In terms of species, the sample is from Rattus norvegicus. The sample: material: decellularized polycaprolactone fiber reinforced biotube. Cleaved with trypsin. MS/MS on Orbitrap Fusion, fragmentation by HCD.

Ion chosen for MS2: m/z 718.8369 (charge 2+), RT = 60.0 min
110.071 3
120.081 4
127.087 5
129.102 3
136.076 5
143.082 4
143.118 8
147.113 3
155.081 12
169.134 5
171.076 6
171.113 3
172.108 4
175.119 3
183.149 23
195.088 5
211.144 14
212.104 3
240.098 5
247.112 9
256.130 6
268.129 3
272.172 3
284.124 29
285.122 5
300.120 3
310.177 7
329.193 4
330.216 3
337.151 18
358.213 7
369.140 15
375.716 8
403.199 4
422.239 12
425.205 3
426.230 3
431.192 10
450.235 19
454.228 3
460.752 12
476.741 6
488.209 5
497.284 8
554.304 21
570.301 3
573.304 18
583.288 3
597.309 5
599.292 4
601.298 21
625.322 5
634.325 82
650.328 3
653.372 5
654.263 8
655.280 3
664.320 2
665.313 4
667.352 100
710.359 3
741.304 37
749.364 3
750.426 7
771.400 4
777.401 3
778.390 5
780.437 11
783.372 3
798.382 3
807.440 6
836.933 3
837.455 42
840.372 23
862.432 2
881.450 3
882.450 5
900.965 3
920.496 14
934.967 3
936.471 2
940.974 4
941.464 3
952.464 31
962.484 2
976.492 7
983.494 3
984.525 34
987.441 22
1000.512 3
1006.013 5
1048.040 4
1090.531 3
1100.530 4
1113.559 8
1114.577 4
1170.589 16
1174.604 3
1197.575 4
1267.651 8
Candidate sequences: {"[-17.0265]-QQPLFVSGGDDYK": "firm, 99%"}
Chemical formula: C65H93N15O22
Calculated monoisotopic mass: 1435.6620 Da
Precursor error: -1.9 ppm
Bonds covered: 8 of 12
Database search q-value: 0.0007
Protein match: Coatomer subunit alpha (Copa, G3V6T1)
Species: Rattus norvegicus
Precursor neutral mass: 1435.659 Da
Order taken from the database: Q1-Q2, S7-D10
What each peak is:
mz,ion
120.081,imm F
129.102,y1-H2O
136.076,imm Y
147.113,y1
212.104,a2
240.098,b2
310.177,y2
337.151,b3
422.239,a4
425.205,y3
450.235,b4
597.309,b5
599.292,y11^2+
741.304,y7
840.372,y8
987.441,y9
1100.530,y10
1197.575,y11